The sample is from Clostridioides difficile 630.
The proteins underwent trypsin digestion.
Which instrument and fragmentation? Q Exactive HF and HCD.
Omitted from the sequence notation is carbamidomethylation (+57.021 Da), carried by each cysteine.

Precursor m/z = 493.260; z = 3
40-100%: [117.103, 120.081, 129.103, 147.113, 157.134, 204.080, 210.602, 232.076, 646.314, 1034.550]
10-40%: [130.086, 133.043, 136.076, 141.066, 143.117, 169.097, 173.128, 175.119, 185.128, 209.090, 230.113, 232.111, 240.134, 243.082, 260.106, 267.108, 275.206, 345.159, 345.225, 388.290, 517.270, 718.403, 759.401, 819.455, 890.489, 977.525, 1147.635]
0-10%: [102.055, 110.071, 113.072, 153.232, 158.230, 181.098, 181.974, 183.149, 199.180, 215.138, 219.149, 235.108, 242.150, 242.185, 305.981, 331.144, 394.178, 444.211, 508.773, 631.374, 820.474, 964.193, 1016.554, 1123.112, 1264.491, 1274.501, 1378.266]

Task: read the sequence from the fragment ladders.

The precursor is at m/z 493.260, its charge is 3+, and its neutral mass is 1476.758 Da.

We read the y series from the C-terminus, starting from water plus a proton (19.018):
y1 147.113: +128.095 = K
y2 275.206: +128.093 = K
y3 388.290: +113.084 = L/I
y5 631.374: +243.084 = a gap, perhaps D + Q, or E + N, or G + W
y6 718.403: +87.029 = S
y7 819.455: +101.052 = T
y8 890.489: +71.034 = A
y9 977.525: +87.036 = S
y10 1034.550: +57.025 = G
y11 1147.635: +113.085 = L/I
Remainder from the last y ion to MH+: 330.13 = unidentified residues

b ions in order from the N-terminus, measured from a proton (1.007):
b2 260.106: +259.099 = a gap, perhaps C(+57.02) + V, or M + Q
b3 331.144: +71.038 = A

These steps get as far as <gap 259.099>ALGSATS<gap 243.084>LKK, leaving the gaps open. L stands for leucine or isoleucine, which have the same mass.

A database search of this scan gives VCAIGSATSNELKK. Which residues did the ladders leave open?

259.099: VC[+57.0215], 259.099 by calculation
243.084: NE, 243.086 by calculation
Total: 1476.761 Da calculated, 1476.758 Da from the precursor.

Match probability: 0.99
What each peak is:
147.11 → y1
275.21 → y2
388.29 → y3
631.37 → y5
718.40 → y6
819.46 → y7
890.49 → y8
977.53 → y9
1034.55 → y10
1147.64 → y11
260.11 → b2
331.14 → b3
129.10 → y1-H2O
130.09 → y1-NH3
1016.55 → y10-H2O
508.77 → y10-H2O²⁺
232.11 → a2
242.15 → internal AIG
345.16 → internal CAI
444.21 → internal SNEL
102.06 → imm E
133.04 → imm C(cam)